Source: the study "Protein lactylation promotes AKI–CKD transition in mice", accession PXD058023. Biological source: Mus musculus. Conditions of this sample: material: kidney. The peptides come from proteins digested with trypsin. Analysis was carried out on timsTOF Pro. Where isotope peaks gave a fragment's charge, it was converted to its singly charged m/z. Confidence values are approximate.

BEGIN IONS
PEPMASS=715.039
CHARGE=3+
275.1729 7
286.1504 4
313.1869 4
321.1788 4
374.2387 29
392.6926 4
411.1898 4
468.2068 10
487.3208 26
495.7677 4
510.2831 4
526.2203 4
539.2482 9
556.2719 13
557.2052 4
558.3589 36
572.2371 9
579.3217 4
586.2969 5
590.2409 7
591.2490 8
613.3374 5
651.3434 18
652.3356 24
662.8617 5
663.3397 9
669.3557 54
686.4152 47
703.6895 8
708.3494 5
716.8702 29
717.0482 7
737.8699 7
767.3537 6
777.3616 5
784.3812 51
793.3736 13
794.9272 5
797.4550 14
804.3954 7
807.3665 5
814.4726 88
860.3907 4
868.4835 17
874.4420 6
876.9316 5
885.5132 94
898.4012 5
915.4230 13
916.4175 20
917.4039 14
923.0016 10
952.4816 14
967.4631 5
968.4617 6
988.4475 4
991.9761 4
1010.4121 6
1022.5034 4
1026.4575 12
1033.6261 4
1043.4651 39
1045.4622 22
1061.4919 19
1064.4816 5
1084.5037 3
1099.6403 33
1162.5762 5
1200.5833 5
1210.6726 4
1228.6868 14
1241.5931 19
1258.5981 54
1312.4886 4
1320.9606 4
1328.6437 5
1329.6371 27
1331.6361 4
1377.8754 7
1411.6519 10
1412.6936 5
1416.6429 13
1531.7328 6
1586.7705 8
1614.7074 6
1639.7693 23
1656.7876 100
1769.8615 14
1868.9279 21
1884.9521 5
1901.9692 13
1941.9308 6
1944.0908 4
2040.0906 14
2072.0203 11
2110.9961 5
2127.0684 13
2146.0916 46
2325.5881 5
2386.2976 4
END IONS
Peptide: QIQDAIDMEK(hib)AQQALVQK (confidence 90%)
Mods: hydroxyisobutyrylation on K10; Protein: ATP synthase peripheral stalk subunit b, mitochondrial (Atp5pb, Q9CQQ7); Residues: 145-162; Species: Mus musculus; Order not fixed by the main ion series: Q1-I2, Q3-A5, Q17-K18
What each peak is: 275.1729 (y2), 313.1869 (QAL internal), 374.2387 (y3), 468.2068 (b4-NH3), 487.3208 (y4), 539.2482 (b5-NH3), 556.2719 (b5), 558.3589 (y5), 651.3434 (b6-H2O), 652.3356 (b6-NH3), 669.3557 (b6), 686.4152 (y6), 737.8699 (y12++), 767.3537 (b7-NH3), 784.3812 (b7), 793.3736 (b13++), 797.4550 (y7-NH3), 814.4726 (y7), 868.4835 (y8-NH3), 876.9316 (b15-NH3++), 885.5132 (y8), 898.4012 (b8-NH3), 915.4230 (b8), 1026.4575 (b9-H2O), 1099.6403 (y9), 1210.6726 (y10-H2O), 1228.6868 (y10), 1258.5981 (b10), 1329.6371 (b11), 1639.7693 (b14-NH3), 1656.7876 (b14), 1769.8615 (b15), 1868.9279 (b16), 1884.9521 (y16-NH3), 1901.9692 (y16)